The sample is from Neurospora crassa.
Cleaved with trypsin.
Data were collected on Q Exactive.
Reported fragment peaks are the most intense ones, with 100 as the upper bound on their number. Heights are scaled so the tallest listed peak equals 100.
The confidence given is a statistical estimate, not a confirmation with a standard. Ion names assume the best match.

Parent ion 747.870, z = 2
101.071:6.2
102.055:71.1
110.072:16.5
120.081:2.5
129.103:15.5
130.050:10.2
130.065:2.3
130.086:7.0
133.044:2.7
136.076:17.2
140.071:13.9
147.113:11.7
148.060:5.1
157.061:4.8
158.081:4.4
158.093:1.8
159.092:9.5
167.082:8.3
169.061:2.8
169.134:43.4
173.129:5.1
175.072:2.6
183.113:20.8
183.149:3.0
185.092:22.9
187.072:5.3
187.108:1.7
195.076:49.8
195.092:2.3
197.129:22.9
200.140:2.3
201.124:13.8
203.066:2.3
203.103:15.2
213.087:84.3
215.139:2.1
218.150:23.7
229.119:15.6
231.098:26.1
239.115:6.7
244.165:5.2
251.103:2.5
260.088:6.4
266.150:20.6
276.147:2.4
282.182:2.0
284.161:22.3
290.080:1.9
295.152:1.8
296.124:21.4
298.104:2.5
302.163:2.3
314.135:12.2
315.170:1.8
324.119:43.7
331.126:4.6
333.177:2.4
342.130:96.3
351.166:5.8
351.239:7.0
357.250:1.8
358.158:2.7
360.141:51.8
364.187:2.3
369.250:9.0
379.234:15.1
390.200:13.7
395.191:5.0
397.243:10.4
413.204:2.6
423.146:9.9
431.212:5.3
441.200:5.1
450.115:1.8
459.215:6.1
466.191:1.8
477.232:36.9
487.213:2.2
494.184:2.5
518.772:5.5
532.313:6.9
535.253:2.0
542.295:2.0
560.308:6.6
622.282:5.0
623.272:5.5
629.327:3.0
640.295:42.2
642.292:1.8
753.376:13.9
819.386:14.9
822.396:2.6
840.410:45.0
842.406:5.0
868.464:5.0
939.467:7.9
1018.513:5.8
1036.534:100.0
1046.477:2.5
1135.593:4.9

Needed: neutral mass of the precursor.
The calculation (m/z − 1.00728) × 2 returns 1493.725 Da.

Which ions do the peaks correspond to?
y1 147.113
y2 218.150
y3 333.177
y4 390.200
y5 477.232
y6 640.295
y7 753.376
y8 840.410
y10 1036.534
y10^2 518.772
y11 1135.593
b2 231.098
b3 360.141
b4 459.215
b9 1018.513
y1-H2O 129.103
y1-NH3 130.086
y2-H2O 200.140
y2-NH3 201.124
y3-H2O 315.170
y6-H2O 622.282
y6-NH3 623.272
y8-H2O 822.396
b2-H2O 213.087
b3-H2O 342.130
b4-H2O 441.200
a1 102.055
a2 203.103
a4 431.212
internal VP-CO 169.134
internal DA 187.072
internal VS 187.108
internal VP 197.129
internal EV 229.119
internal YS 251.103
internal SGD 260.088
internal PVS-H2O 266.150
internal PVS 284.161
internal SGDA 331.126
internal SIY 364.187
internal PVSI 397.243
internal PVSIY 560.308
imm. Y 136.076

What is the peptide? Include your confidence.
{"ETEVPVSIYSGDAK": "near certain"}